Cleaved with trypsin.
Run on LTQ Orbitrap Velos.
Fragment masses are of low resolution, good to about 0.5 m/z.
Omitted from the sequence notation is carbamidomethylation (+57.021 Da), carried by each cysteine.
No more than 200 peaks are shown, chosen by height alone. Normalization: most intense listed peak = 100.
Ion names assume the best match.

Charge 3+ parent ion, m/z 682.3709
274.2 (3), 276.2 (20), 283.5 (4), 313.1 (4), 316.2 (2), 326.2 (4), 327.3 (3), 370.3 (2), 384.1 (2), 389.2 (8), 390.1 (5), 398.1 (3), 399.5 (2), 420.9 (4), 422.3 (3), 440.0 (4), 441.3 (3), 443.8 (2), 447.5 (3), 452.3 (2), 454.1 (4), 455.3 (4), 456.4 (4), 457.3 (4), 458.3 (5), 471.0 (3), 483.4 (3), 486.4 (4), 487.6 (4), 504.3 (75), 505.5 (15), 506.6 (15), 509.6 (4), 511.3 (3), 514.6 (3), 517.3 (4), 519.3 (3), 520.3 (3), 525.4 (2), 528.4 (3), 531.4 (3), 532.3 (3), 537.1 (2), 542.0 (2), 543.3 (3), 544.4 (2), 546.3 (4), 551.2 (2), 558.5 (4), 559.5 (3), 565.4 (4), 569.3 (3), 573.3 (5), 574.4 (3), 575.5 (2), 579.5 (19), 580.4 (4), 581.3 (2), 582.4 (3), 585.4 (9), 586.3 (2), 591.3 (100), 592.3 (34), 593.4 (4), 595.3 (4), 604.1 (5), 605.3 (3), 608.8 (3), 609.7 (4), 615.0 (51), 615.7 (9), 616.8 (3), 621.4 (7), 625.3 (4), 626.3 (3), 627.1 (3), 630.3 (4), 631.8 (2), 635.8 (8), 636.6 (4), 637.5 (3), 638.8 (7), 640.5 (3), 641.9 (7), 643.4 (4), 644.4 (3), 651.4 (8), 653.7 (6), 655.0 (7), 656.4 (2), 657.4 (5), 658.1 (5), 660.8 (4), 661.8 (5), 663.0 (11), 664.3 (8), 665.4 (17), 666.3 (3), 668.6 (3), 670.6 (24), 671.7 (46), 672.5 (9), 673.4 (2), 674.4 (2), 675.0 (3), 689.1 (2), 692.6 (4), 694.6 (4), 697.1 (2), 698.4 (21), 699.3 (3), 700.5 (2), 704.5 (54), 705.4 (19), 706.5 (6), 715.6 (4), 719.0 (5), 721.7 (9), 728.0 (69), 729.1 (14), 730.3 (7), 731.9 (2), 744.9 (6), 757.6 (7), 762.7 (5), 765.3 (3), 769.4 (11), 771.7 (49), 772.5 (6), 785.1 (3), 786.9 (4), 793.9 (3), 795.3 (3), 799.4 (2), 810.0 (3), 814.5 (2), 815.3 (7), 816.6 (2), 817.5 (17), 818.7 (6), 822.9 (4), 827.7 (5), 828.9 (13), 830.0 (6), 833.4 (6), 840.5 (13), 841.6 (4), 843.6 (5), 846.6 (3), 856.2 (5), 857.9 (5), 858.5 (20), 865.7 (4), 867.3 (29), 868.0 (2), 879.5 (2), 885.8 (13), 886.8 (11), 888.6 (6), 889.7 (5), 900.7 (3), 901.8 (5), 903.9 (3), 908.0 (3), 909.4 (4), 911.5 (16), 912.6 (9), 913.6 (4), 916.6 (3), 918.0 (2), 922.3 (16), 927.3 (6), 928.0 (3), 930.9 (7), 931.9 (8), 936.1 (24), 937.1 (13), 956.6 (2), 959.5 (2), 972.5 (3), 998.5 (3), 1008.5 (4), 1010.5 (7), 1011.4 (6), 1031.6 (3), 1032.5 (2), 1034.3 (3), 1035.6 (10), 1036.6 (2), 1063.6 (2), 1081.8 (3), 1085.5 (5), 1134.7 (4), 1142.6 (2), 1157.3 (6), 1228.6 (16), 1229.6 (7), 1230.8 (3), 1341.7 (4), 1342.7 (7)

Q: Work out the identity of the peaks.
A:
ion	m/z
y2	276.2
y3	389.2
y4	504.3
y5	591.3
y6	704.5
y7	817.5
y8	888.6
y9	1035.6
y10	1134.7
y18++	867.3
b4	370.3
b5	457.3
b7	585.4
b8	698.4
b9	769.4
b10	840.5
b11	911.5
b13++	579.5
b14	1228.6
b14++	615.0
b15	1341.7
b15++	671.7
b16++	728.0
b17++	771.7
b18++	828.9
b19++	885.8
b20++	936.1
y13-H2O++	665.4
y19-H2O++	922.3
y4 isotope	505.5
b7 isotope	586.3
y5 isotope	592.3
b8 isotope	699.3
y6 isotope	705.4
y7 isotope	818.7
b10 isotope	841.6
b11 isotope	912.6
y9 isotope	1036.6
b14 isotope	1229.6

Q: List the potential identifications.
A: ALQGSGAIAAAVM(+15.99)ALLSDLTR - near certain, 99%

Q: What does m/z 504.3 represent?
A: Ion: y4. m/z: 504.3. Corresponds to the last 4 residues (DLTR), charge 1+.